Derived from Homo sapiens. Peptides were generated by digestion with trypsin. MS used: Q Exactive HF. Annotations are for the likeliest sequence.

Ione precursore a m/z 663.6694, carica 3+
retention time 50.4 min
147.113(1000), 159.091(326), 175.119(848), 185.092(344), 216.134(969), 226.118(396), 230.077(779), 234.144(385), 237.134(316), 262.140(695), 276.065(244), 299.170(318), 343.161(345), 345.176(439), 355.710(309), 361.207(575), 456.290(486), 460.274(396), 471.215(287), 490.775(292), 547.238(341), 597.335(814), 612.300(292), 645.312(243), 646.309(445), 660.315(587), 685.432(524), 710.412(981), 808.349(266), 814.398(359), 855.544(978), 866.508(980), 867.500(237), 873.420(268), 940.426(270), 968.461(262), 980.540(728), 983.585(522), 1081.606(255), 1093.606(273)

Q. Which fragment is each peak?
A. 147.113 -> y1 +K | 262.140 -> y2 +D | 361.207 -> y3 +V | 460.274 -> y4 +V | 597.335 -> y5 +H | 299.170 -> y5++ | 710.412 -> y6 +I | 355.710 -> y6++ | 866.508 -> y8 +GV | 980.540 -> y9 +N | 490.775 -> y9++ | 1081.606 -> y10 +T | 216.134 -> b2 +SK | 345.176 -> b3 +E | 547.238 -> b5 +SD | 660.315 -> b6 +I | 814.398 -> y15-NH3++ | 237.134 -> internal HV

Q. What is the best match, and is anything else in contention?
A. SKESDIM(ox)TTNGVIHVVDK (99%)

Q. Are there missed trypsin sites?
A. 1 missed, following K2.

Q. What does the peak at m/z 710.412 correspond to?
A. For m/z 710.412, the assignment is y6: the last 6 residues (IHVVDK), charge 1+.